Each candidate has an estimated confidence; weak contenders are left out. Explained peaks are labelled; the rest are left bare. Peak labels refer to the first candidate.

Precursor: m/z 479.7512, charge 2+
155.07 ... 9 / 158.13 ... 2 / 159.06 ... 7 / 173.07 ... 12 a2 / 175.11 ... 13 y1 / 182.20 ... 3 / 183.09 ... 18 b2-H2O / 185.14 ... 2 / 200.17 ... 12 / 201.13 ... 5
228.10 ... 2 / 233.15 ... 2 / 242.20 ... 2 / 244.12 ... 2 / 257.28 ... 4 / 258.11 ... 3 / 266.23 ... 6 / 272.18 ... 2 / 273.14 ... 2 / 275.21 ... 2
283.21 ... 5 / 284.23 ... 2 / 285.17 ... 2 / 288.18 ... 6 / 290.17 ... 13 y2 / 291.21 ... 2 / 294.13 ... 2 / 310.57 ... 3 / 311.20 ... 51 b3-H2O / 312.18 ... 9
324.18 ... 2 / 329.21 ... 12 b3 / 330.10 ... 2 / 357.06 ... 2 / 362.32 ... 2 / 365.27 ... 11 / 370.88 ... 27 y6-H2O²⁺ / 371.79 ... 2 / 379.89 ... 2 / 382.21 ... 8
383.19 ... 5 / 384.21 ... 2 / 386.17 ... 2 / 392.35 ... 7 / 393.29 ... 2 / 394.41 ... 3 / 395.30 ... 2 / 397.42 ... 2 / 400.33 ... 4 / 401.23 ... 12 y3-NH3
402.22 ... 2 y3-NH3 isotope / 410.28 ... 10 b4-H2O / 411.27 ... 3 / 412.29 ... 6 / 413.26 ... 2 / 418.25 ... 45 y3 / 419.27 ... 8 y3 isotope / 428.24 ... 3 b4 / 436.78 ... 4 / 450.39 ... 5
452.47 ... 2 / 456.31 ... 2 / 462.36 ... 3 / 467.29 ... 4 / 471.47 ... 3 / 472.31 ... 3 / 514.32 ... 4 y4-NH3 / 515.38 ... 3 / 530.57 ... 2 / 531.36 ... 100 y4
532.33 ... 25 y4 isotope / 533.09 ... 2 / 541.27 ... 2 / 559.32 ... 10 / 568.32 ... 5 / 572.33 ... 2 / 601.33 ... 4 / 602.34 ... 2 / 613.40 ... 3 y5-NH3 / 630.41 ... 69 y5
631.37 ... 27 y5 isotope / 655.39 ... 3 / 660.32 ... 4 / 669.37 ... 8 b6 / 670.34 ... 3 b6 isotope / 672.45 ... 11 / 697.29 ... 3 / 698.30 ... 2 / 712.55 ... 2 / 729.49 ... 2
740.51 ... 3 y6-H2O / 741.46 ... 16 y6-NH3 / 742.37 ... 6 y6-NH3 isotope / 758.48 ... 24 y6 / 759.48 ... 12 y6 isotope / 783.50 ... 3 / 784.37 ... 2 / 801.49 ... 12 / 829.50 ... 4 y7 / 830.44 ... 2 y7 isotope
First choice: EAQVLQDR
Est. probability: 99%
Modified residues: none | Chemical formula: C39H67N13O15 | Calculated monoisotopic mass: 957.4880 Da | Error: -0.1 ppm | Bond coverage: 7 of 7 | Precursor neutral mass: 957.488 Da

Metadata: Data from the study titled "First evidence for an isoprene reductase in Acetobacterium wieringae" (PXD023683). Experimental condition: organism: enrichment culture (Acetobacterium wieringae and Comamonas sp.); material: cells; medium: H2/bicarbonate minimal medium; treatment: isoprene; time: 10 days. Enzyme: trypsin. These are HCD spectra acquired on Orbitrap Fusion Lumos. The fragment scans are low resolution (about ±0.5 m/z).